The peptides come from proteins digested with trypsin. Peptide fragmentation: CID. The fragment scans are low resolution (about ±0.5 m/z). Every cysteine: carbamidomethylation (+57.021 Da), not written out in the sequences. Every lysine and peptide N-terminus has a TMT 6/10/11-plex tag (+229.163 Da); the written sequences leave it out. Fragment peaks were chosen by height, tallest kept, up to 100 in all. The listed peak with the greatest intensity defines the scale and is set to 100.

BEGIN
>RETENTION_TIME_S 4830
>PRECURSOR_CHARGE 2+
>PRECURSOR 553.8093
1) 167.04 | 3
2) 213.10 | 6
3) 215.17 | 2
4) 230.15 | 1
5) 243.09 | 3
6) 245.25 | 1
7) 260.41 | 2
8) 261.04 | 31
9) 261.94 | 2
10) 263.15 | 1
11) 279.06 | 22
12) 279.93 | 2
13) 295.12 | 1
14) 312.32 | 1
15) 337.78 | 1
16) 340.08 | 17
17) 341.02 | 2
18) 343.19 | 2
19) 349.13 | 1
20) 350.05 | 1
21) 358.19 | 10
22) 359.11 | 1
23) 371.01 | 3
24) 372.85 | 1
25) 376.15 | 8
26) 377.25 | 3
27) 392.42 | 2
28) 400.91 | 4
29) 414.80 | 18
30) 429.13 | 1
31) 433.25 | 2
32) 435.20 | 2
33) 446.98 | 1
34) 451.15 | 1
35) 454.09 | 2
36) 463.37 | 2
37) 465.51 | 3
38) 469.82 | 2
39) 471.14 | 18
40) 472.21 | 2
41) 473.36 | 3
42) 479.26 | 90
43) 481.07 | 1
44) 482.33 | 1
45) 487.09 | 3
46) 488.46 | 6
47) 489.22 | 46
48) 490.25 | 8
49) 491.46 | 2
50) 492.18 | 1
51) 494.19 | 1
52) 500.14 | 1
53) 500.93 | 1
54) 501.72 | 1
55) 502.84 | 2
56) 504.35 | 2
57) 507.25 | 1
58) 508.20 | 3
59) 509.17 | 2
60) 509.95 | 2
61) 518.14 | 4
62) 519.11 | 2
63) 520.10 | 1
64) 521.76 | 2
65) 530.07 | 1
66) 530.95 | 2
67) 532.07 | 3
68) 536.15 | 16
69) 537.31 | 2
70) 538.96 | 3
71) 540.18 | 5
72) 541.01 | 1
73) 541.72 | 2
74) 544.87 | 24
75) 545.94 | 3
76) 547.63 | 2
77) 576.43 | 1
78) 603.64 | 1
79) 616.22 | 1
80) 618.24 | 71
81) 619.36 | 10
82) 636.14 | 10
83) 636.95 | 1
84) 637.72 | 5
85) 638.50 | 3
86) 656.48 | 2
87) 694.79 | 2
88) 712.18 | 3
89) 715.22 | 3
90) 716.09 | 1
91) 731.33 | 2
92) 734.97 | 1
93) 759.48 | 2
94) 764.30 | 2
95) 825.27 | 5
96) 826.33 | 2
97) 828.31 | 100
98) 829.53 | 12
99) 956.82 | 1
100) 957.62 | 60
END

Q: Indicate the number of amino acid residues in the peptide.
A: Residues: 7.

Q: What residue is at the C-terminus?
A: M (methionine).

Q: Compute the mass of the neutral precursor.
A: With 1.00728 as the proton mass, (m/z − 1.00728) × 2 = 1105.604 Da.

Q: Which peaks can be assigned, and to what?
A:
y2: 279.06
y4: 489.22
y5: 636.14
b1: 343.19
b2: 471.14
b3: 618.24
b4: 715.22
b5: 828.31
b6: 957.62
y2-H2O: 261.04
p-H2O++: 544.87
b2 13C: 472.21
y4 13C: 490.25
b3 13C: 619.36
y5 13C: 636.95
b4 13C: 716.09

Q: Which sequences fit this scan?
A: {"IQFPIEM": "confident"}

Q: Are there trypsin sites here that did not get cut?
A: It has none.

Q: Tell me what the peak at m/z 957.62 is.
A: Identity of m/z 957.62: b6 - the first 6 residues (IQFPIE), charge 1+.

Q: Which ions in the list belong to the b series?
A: b1, b2, b3, b4, b5 and b6.